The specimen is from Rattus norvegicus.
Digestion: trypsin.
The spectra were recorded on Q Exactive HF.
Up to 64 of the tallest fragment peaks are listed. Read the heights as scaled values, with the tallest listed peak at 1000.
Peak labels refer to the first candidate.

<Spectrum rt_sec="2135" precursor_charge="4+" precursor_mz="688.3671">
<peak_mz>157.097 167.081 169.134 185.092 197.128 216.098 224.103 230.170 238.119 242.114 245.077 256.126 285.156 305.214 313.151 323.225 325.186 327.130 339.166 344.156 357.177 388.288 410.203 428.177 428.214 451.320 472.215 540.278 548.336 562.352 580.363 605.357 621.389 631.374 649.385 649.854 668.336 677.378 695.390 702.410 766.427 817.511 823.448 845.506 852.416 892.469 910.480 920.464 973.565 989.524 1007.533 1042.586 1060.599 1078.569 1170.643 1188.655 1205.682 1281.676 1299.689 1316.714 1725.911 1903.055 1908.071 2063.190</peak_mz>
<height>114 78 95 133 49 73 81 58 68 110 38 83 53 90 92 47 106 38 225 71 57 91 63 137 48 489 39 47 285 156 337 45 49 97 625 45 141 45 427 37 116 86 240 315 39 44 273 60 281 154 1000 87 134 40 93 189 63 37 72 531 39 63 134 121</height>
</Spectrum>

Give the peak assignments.
* 157.097 = internal PS-CO
* 167.081 = internal PS-H2O
* 169.134 = internal PV-CO
* 185.092 = internal PS
* 197.128 = internal PV
* 216.098 = internal QS
* 224.103 = internal PSG-H2O
* 242.114 = internal PSG
* 245.077 = internal DE
* 305.214 = cleaved tag
* 313.151 = internal QPS
* 325.186 = internal PVQ
* 344.156 = internal QSQ
* 357.177 = internal PSAT
* 428.177 = internal PSGAD
* 428.214 = internal PSATA
* 451.320 = y1
* 472.215 = internal QSQQ
* 540.278 = internal PVQSQ
* 548.336 = b2
* 562.352 = y2-H2O
* 580.363 = y2
* 621.389 = a3
* 631.374 = b3-H2O
* 649.385 = b3
* 649.854 = b9-H2O(2+)
* 668.336 = internal PVQSQQ
* 677.378 = y3-H2O
* 695.390 = y3
* 766.427 = y4
* 817.511 = a5
* 823.448 = y5
* 845.506 = b5
* 892.469 = y6-H2O
* 910.480 = y6
* 973.565 = b6
* 989.524 = y7-H2O
* 1007.533 = y7
* 1042.586 = b7-H2O
* 1060.599 = b7
* 1078.569 = y8
* 1170.643 = b8-H2O
* 1188.655 = b8
* 1299.689 = b9-NH3
* 1316.714 = b9
* 1725.911 = b14-H2O

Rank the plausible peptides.
DK(tmtpro)TPVQSQQPSATAPSGADEK(tmtpro)
Estimated probability: 99%
Alternatives: none close

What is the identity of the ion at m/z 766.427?
The identity of the m/z 766.427 peak is y4: the last 4 residues (ADEK), charge 1+.

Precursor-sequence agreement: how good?
The theoretical m/z is 688.3668, which gives an error of +0.5 ppm.

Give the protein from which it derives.
26S proteasome non-ATPase regulatory subunit 2 (Psmd2, Q4FZT9), residues 7 to 27.